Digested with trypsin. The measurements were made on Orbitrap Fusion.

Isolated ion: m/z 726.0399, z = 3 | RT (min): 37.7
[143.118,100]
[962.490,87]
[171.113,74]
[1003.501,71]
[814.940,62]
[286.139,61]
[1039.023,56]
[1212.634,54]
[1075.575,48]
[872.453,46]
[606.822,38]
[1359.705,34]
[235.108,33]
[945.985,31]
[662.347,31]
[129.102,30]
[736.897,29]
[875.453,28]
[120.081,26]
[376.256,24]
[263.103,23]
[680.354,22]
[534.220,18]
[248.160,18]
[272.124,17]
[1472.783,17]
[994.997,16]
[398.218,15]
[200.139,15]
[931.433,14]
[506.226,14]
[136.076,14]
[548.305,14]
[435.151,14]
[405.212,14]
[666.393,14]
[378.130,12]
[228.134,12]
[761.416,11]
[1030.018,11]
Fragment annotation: y2+ +TK = 248.160 | y3+ +K = 376.256 | y5+ +GD = 548.305 | y6+ +N = 662.347 | y7+ +V = 761.416 | y8+ +N = 875.453 | y9+ +S = 962.490 | y10+ +I = 1075.575 | y11+ +H = 1212.634 | y11++ = 606.822 | y12+ +F = 1359.705 | y12++ = 680.354 | y13+ +L = 1472.783 | y13++ = 736.897 | y15++ +GV = 814.940 | y16++ +D = 872.453 | y17++ +F = 945.985 | y18++ +D = 1003.501 | y19++ +A = 1039.023 | b2+ +VA = 171.113 | b3+ +D = 286.139 | y1-H2O+ = 129.102 | y18-NH3++ = 994.997 | y19-H2O++ = 1030.018 | a2+ = 143.118 | int DF-CO = 235.108 | int DF = 263.103 | int DGV = 272.124 | int DFD = 378.130 | int LFH = 398.218 | int DFDG = 435.151 | imm. F = 120.081
Leading candidate: VADFDGVLFHISNVNGDKTK
Estimated probability: 0.99
Elemental formula: C97H150N26O31
Backbone bonds with an ion: 16 of 19